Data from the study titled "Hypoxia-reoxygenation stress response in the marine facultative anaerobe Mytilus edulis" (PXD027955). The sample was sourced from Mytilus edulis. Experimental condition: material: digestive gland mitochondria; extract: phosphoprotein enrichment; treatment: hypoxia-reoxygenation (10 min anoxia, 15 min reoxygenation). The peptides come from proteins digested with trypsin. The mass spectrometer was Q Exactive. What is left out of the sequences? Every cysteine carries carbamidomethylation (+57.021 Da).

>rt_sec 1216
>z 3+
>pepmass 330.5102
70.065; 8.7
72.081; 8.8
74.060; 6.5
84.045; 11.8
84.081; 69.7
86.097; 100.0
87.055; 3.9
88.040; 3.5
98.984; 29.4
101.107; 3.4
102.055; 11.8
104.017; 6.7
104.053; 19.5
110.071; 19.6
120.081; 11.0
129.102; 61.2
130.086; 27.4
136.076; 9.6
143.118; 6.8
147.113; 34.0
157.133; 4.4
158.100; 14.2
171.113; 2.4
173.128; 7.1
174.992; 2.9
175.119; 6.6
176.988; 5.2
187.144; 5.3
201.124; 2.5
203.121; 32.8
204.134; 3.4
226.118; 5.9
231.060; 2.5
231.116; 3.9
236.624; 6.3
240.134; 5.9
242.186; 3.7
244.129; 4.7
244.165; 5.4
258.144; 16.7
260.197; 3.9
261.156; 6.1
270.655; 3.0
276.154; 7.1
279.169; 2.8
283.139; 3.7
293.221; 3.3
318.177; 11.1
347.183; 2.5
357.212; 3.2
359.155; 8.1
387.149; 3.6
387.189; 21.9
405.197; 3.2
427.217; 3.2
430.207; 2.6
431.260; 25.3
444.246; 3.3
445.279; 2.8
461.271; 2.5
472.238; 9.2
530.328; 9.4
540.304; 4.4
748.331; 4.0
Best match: LKDDLEEK
Confidence in the match: 0.90
PTMs: none
Molecular formula: C42H72N10O17
Precursor error: +1.1 ppm
Share of listed intensity explained: 56%
Bond coverage: 6 of 7
Observed mass: 988.509 Da
Residues the ladder does not order: L1-K2
Interpreted peaks:
- y_1, 147.113
- y_1++, 74.060
- y_2, 276.154
- y_3, 405.197
- y_6, 748.331
- b_2, 242.186
- b_3, 357.212
- b_4, 472.238
- b_4++, 236.624
- y_1-H2O, 129.102
- y_1-NH3, 130.086
- y_2-H2O, 258.144
- y_3-H2O, 387.189
- y_7-NH3++, 430.207
- a_4, 444.246
- int(KDD), 359.155
- immonium E-H2O, 84.045
- immonium K-NH3, 84.081
- immonium L/I, 86.097
- immonium D, 88.040
- immonium K, 101.107
- immonium E, 102.055